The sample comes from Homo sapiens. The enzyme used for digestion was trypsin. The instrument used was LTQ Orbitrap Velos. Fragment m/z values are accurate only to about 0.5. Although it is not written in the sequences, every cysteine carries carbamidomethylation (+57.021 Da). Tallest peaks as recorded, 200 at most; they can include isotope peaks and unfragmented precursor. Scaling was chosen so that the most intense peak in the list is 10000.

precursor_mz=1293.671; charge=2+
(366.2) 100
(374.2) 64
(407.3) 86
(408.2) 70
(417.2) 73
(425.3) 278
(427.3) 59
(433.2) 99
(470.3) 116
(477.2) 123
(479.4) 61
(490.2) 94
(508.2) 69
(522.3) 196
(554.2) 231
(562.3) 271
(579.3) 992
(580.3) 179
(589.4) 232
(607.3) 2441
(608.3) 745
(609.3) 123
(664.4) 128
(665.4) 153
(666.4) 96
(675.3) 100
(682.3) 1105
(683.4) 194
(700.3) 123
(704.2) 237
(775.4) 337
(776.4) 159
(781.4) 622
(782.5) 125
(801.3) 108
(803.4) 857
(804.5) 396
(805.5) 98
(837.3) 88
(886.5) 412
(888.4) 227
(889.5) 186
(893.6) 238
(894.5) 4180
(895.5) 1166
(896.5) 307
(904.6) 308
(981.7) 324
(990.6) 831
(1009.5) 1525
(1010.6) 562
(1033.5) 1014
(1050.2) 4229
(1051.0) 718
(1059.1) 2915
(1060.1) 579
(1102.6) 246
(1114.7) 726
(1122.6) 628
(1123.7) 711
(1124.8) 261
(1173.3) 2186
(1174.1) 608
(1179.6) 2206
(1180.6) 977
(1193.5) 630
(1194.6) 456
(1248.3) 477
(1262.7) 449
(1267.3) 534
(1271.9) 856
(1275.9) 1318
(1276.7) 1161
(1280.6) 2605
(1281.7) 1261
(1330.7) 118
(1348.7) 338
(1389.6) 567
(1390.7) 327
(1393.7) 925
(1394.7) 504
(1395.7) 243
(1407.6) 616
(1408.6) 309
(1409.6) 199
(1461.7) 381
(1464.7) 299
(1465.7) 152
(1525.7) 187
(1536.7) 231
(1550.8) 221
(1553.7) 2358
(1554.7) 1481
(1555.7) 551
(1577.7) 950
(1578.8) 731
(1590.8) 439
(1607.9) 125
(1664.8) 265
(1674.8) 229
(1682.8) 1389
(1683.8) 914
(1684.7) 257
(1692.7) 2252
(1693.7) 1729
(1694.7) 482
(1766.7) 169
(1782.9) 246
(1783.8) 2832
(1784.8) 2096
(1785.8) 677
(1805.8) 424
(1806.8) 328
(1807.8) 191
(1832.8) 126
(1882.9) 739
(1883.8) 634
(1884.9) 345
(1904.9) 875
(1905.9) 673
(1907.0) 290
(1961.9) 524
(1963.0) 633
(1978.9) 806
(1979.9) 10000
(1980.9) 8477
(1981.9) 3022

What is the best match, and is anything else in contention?
LQVEHPVTECITGLDLVQEMIR(+6) (secure)

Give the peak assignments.
y3 at 425.3 | y4 at 554.2 | y5 at 682.3 | y6 at 781.4 | y7 at 894.5 | y8 at 1009.5 | y9 at 1122.6 | y10 at 1179.6 | y11 at 1280.6 | y12 at 1393.7 | y13 at 1553.7 | y14 at 1682.8 | y15 at 1783.8 | y16 at 1882.9 | y17 at 1979.9 | y17++ at 990.6 | y18++ at 1059.1 | y19++ at 1123.7 | y20++ at 1173.3 | b5 at 607.3 | b6 at 704.2 | b7 at 803.4 | b8 at 904.6 | b9 at 1033.5 | b10 at 1193.5 | b12 at 1407.6 | b13 at 1464.7 | b14 at 1577.7 | b15 at 1692.7 | b16 at 1805.8 | b17 at 1904.9 | y11-H2O at 1262.7 | y13-NH3 at 1536.7 | y17-H2O at 1961.9 | y18-H2O++ at 1050.2 | b5-H2O at 589.4 | b8-H2O at 886.5 | b12-H2O at 1389.6 | b15-H2O at 1674.8 | a5 at 579.3 | a7 at 775.4 | b5 isotope at 608.3 | y5 isotope at 683.4 | y6 isotope at 782.5 | b7 isotope at 804.5 | y7 isotope at 895.5 | y8 isotope at 1010.6 | y10 isotope at 1180.6 | b10 isotope at 1194.6 | y11 isotope at 1281.7 | y12 isotope at 1394.7 | b12 isotope at 1408.6 | b13 isotope at 1465.7 | y13 isotope at 1554.7 | b14 isotope at 1578.8 | y14 isotope at 1683.8 | b15 isotope at 1693.7 | y15 isotope at 1784.8 | b16 isotope at 1806.8 | y16 isotope at 1883.8 | b17 isotope at 1905.9 | y17 isotope at 1980.9

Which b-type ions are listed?
b5, b6, b7, b8, b9, b10, b12, b13, b14, b15, b16 and b17.

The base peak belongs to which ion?
It is y17 at m/z 1979.9: the last 17 residues (PVTECITGLDLVQEMIR), charge 1+.

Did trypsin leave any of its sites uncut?
The peptide contains none.

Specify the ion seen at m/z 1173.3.
The ion at m/z 1173.3 is y20++, corresponding to the last 20 residues (VEHPVTECITGLDLVQEMIR), charge 2+.